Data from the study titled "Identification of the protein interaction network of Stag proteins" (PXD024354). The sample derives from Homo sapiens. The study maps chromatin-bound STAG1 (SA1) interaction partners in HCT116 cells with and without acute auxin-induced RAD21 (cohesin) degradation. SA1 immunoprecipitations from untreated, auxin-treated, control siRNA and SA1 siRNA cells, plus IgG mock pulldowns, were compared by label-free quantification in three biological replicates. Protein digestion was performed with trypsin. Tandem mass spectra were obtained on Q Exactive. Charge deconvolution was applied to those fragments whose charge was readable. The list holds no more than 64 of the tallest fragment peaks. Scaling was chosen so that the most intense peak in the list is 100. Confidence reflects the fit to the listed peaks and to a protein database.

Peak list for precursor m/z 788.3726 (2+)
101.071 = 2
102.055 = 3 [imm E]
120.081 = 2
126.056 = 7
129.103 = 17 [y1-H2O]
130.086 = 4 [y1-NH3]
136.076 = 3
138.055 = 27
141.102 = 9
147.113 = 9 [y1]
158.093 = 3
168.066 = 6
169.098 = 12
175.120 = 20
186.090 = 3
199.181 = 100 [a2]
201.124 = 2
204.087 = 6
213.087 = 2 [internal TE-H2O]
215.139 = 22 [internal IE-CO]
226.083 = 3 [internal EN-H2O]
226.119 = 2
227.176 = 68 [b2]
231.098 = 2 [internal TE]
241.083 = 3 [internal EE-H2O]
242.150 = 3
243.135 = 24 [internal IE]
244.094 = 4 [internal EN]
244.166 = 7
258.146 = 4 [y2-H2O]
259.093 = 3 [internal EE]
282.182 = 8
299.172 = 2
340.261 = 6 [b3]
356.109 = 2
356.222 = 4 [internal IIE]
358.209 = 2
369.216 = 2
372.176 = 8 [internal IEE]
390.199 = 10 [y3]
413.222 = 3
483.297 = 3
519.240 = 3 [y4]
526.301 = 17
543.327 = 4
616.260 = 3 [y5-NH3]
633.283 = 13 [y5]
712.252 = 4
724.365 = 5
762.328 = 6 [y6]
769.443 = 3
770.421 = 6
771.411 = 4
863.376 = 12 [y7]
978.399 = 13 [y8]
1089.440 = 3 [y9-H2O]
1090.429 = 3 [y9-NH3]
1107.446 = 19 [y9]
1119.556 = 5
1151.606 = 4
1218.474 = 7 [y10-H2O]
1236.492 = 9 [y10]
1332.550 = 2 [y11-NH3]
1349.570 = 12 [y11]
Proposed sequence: LIIEEDTENENEK
Chance of being right: 99%
Modifications: none | Elemental formula: C65H106N16O29 | Theoretical neutral mass: 1574.7312 Da | Precursor error: -0.3 ppm | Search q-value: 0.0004 | From protein: Nucleosome-remodeling factor subunit BPTF (BPTF, Q12830) | Position in protein: 477-489 | Order taken from the database: N11-E12